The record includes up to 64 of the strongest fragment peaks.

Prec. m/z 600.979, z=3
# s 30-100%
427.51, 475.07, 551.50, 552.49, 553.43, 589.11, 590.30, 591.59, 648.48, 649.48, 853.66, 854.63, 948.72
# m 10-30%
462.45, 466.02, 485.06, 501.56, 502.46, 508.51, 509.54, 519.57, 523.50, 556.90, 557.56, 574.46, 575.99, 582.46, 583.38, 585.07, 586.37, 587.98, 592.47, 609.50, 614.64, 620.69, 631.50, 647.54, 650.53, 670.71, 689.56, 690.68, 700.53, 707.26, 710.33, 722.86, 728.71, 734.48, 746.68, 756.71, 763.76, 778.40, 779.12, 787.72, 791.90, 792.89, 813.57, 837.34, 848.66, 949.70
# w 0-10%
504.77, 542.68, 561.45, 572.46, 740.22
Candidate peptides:
#1 KLGYQVGSDPFFDTVK - 99%
Modifications: none
Chemical formula: C84H125N19O25
Share of listed intensity explained: 35%
Bonds covered: 7 of 15
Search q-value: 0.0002
Observed mass: 1799.915 Da
Residues whose order the peaks leave open: L2-V6, F12-K16
Fragment ions: 427.51 (y7^2+), 853.66 (y7), 475.07 (b9^2+), 948.72 (b9), 854.63 (y7 isotope), 689.56 (b6), 756.71 (y6), 949.70 (b9 isotope), 837.34 (y15^2+), 609.50 (y5), 670.71 (y12^2+ or b12^2+), 462.45 (y4 or b4), 485.06 (y8^2+), 690.68 (b6 isotope), 746.68 (b7), 556.90 (y10^2+), 523.50 (b10^2+), 572.46 (b5-H2O)

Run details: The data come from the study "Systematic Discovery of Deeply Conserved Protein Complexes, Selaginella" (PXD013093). Material from Selaginella moellendorffii was analysed. Recorded for this sample: run type: fraction series; material: green tissue; extract: native protein extract, size exclusion chromatography; fraction: SEC fraction 23. Protein digestion was performed with trypsin. These spectra were measured on Orbitrap Fusion Lumos. MS2 resolution: low (0.5 m/z tolerance).